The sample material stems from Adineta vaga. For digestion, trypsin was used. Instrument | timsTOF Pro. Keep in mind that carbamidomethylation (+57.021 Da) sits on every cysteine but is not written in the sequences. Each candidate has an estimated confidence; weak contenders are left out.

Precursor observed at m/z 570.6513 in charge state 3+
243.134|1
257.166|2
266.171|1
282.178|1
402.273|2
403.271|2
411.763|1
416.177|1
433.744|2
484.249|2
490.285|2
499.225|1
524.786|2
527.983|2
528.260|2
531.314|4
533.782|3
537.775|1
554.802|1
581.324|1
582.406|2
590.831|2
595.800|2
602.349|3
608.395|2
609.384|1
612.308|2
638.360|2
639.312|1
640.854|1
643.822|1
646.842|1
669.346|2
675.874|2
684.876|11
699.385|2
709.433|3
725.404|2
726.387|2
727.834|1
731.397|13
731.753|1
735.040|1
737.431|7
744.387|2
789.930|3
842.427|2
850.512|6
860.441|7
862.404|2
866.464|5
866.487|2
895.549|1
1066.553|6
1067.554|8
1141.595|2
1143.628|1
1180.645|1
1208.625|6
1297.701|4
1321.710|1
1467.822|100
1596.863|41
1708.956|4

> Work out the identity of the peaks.
- 402.27: y(4)
- 531.31: y(5) +E
- 602.35: y(6) +A
- 731.40: y(7) +E
- 860.44: y(8) +E
- 1141.60: y(11) +PAL
- 1297.70: y(12) +R
- 684.88: y(13)^2 +A
- 1467.82: y(14) +V
- 1596.86: y(15) +E
- 243.13: b(2) +LE
- 737.43: b(7)
- 850.51: b(8) +L
- 490.29: b(9)^2 +E
- 554.80: b(10)^2 +E
- 842.43: y(8)-18
- 640.85: y(12)-17^2
- 675.87: y(13)-18^2
- 725.40: y(14)-18^2
- 789.93: y(15)-18^2
- 581.32: b(11)-18^2
- 709.43: a(7)

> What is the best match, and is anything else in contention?
LEVARPALEEAEAALK (99%)

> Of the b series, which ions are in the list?
b2, b7, b8, b9 and b10.